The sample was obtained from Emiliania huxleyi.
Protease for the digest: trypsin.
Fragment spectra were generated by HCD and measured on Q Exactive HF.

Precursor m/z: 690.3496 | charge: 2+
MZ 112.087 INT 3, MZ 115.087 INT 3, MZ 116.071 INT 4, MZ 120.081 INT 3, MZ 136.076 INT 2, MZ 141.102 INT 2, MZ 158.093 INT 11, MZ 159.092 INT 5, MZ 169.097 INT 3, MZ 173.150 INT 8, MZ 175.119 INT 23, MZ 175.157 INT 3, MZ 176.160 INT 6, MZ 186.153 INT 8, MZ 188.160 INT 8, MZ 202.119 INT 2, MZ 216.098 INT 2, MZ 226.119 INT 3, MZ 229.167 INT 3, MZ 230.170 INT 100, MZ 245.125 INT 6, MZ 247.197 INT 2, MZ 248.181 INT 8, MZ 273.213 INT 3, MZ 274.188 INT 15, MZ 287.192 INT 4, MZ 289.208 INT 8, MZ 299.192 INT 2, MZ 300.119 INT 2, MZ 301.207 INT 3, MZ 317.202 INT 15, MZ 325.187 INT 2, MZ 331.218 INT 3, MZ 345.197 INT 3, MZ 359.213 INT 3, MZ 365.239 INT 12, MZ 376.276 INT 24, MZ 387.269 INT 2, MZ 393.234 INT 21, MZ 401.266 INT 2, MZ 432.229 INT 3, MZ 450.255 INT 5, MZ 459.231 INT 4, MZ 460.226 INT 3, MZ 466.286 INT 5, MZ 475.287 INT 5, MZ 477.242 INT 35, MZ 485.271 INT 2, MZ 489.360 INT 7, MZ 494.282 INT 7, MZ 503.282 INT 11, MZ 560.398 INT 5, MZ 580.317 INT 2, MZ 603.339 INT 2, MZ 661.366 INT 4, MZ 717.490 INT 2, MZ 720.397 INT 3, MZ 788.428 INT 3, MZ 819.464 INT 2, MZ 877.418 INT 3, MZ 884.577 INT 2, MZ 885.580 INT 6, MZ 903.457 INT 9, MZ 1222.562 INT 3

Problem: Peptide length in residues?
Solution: The peptide is 10 residues long.

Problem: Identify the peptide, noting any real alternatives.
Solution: (tmt)-SWWVDSGASR
Estimated probability: 99%
Other contenders: none in contention

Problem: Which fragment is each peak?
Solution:
imm. R-17: 112.087
y1-17: 158.093
imm. W: 159.092
y1: 175.119
int. SGA: 216.098
intact tag: 230.170
y2-17: 245.125
a1: 289.208
b1: 317.202
y5-18: 459.231
a2: 475.287
y5: 477.242
b2-18: 485.271
b2: 503.282
a3: 661.366
b4: 788.428
y8: 877.418
b5: 903.457

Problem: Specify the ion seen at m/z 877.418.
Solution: The identity of the m/z 877.418 peak is y8: the last 8 residues (WVDSGASR), charge 1+.